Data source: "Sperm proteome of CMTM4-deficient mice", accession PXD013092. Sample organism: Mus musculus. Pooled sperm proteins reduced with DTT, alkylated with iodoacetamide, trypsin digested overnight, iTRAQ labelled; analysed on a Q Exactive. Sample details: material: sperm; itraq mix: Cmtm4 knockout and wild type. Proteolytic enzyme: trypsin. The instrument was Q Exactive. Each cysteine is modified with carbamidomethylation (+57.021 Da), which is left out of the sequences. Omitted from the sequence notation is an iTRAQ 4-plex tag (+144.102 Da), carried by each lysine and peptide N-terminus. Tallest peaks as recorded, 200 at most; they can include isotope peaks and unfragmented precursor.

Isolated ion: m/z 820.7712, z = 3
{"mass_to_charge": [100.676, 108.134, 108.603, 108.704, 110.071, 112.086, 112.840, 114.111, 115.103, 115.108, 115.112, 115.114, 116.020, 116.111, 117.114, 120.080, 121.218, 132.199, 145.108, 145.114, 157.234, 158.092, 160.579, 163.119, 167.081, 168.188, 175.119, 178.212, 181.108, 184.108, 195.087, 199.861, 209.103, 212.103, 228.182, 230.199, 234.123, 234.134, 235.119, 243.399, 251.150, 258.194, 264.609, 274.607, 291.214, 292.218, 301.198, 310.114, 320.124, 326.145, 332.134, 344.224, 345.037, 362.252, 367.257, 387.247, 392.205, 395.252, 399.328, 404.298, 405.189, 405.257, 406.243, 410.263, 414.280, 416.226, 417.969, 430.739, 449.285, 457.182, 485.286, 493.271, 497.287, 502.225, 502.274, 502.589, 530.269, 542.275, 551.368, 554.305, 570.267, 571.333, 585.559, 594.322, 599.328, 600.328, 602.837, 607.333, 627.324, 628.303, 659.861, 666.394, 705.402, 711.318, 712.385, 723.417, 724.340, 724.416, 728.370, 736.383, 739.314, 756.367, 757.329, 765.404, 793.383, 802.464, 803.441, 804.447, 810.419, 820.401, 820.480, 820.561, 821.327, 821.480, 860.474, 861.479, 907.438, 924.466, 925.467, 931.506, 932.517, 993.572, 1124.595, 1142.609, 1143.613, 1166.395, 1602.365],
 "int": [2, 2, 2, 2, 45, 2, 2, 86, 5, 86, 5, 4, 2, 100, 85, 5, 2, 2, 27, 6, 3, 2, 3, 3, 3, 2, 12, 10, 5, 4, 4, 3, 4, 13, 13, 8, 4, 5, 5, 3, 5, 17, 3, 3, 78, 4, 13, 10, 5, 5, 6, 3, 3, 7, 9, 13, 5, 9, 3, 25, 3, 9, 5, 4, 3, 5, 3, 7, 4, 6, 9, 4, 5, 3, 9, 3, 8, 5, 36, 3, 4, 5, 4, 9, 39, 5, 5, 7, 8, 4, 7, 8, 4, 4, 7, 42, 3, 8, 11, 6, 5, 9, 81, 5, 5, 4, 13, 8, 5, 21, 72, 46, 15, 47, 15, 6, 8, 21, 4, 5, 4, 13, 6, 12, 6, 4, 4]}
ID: LHPDKNPNNPNAHGDFLK (confident)
Modifications: only the fixed ones
Monoisotopic mass: 2459.3035 Da
Mass error: -4.8 ppm
Taxon: Mus musculus
Observed mass: 2459.292 Da
Fragment assignments: 116.11: reporter ion | 114.11: reporter ion | 115.11: reporter ion | 117.11: reporter ion | 291.21: y1+ | 110.07: H immonium | 723.42: y5+ | 599.33: PDKN internal | 551.37: y3+ | 145.11: tag ion | 404.30: y2+ | 258.19: b1+ | 860.47: y6+ | 387.25: KN internal | 993.57: b6+ | 212.10: NP internal | 1142.61: y9+ | 310.11: HGD internal | 594.32: b8-NH3++ | 395.25: b2+ | 485.29: PDK internal | 367.26: a2+ | 502.27: DKN internal | 230.20: a1+ | 724.42: y5+ isotope | 666.39: y4+ | 607.33: b4+ | 430.74: y6++ | 659.86: b9++ | 1143.61: y9+ isotope | 861.48: y6+ isotope | 1124.60: y9-H2O+ | 457.18: HGDF internal | 115.11: reporter ion | 320.12: GDF internal | 765.40: b11++ | 810.42: PDKNPN internal | 497.29: b6++ | 602.84: b8++ | 181.11: AH-CO internal | 600.33: PDKN internal isotope | 931.51: y7+ | 235.12: HP internal | 120.08: F immonium | 115.10: reporter ion | 326.15: NPN internal | 209.10: AH internal | 705.40: y5-H2O+ | 115.11: reporter ion | 184.11: NP-CO internal | 195.09: HG internal | 292.22: y1+ isotope | 932.52: y7+ isotope